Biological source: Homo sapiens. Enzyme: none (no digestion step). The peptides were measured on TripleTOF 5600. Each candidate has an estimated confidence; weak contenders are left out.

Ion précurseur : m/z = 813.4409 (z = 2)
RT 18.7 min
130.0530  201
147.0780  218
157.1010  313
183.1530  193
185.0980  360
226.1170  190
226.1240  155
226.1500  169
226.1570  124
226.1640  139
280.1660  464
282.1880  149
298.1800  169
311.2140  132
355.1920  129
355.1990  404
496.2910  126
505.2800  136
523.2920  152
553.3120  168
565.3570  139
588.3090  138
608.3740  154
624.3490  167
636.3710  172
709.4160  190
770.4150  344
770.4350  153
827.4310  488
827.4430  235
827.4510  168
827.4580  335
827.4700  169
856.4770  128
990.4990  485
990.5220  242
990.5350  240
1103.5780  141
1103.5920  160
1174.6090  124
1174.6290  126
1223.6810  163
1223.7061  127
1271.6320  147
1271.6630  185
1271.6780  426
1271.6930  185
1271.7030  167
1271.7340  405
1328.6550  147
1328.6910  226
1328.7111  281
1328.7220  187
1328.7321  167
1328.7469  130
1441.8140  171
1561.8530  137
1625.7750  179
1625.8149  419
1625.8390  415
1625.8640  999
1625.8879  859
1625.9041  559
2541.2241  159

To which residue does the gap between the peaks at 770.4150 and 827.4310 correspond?
The residue matching the gap of 57.0160 is glycine (G), residue mass 57.0215.

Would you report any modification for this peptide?
No, there is none to report.

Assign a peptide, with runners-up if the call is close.
SPLGPALYGPKAAQGAQ, secure

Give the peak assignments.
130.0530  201 y1-NH3
147.0780  218 y1
157.1010  313 a2
183.1530  193 n/a
185.0980  360 b2
226.1170  190 internal GPA
226.1240  155 n/a
226.1500  169 n/a
226.1570  124 n/a
226.1640  139 n/a
280.1660  464 b3-H2O
282.1880  149 n/a
298.1800  169 b3
311.2140  132 n/a
355.1920  129 n/a
355.1990  404 b4
496.2910  126 internal PKAAQ
505.2800  136 b6-H2O
523.2920  152 b6
553.3120  168 internal PKAAQG
565.3570  139 n/a
588.3090  138 n/a
608.3740  154 a7
624.3490  167 n/a
636.3710  172 b7
709.4160  190 n/a
770.4150  344 y8
770.4350  153 n/a
827.4310  488 y9
827.4430  235 n/a
827.4510  168 n/a
827.4580  335 n/a
827.4700  169 n/a
856.4770  128 b9
990.4990  485 y10
990.5220  242 n/a
990.5350  240 n/a
1103.5780  141 y11
1103.5920  160 n/a
1174.6090  124 n/a
1174.6290  126 y12
1223.6810  163 b13
1223.7061  127 n/a
1271.6320  147 n/a
1271.6630  185 n/a
1271.6780  426 y13
1271.6930  185 n/a
1271.7030  167 n/a
1271.7340  405 n/a
1328.6550  147 n/a
1328.6910  226 y14
1328.7111  281 n/a
1328.7220  187 n/a
1328.7321  167 n/a
1328.7469  130 n/a
1441.8140  171 y15
1561.8530  137 n/a
1625.7750  179 n/a
1625.8149  419 n/a
1625.8390  415 n/a
1625.8640  999 precursor
1625.8879  859 n/a
1625.9041  559 n/a
2541.2241  159 n/a

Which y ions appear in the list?
y1, y8, y9, y10, y11, y12, y13, y14 and y15.

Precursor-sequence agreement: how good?
Since the calculated m/z is 813.4359, the error works out to +6.1 ppm.

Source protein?
Proline-rich transmembrane protein 3 (PRRT3, Q5FWE3), residues 90 to 106.

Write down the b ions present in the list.
b2, b3, b4, b6, b7, b9 and b13.